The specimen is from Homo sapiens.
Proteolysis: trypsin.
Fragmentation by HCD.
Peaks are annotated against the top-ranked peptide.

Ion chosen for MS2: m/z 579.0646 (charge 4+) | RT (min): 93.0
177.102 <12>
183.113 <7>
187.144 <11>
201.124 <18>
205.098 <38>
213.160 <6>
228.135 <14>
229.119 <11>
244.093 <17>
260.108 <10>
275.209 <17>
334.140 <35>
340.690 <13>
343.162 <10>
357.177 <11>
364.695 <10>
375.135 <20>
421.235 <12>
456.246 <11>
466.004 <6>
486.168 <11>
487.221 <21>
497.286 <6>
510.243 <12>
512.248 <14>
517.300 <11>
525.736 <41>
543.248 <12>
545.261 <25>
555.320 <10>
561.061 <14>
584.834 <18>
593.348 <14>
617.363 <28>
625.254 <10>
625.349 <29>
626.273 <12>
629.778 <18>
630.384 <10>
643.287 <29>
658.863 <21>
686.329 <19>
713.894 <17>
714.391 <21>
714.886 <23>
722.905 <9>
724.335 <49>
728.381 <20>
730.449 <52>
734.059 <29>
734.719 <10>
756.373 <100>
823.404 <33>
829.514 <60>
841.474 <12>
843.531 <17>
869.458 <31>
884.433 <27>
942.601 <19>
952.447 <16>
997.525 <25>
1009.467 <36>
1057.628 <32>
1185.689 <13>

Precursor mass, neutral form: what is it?
2312.229 Da. Working: subtract the proton mass 1.00728 from the m/z, then multiply by 4.

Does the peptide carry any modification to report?
Negative.

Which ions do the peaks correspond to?
m/z 275.209: y(2)
m/z 343.162: internal NEV
m/z 357.177: internal QDI
m/z 375.135: internal MQD
m/z 456.246: internal QDIV
m/z 512.248: internal PREE
m/z 584.834: y(10)-NH3 2+
m/z 593.348: y(10) 2+
m/z 617.363: y(5)
m/z 643.287: internal PREEM
m/z 658.863: y(11) 2+
m/z 686.329: b(11) 2+
m/z 713.894: y(12)-H2O 2+
m/z 714.391: y(12)-NH3 2+
m/z 714.886: y(12)-NH3 2+ iso1
m/z 722.905: y(12) 2+
m/z 728.381: a(6)
m/z 730.449: y(6)
m/z 734.059: y(18) 3+
m/z 756.373: b(6)
m/z 829.514: y(7)
m/z 869.458: b(7)
m/z 942.601: y(8)
m/z 997.525: b(8)
m/z 1057.628: y(9)
m/z 1185.689: y(10)

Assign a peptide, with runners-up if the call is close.
IPREEMLQMQDIVLNEVKK, probability 0.99

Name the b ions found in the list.
b6, b7, b8 and b11.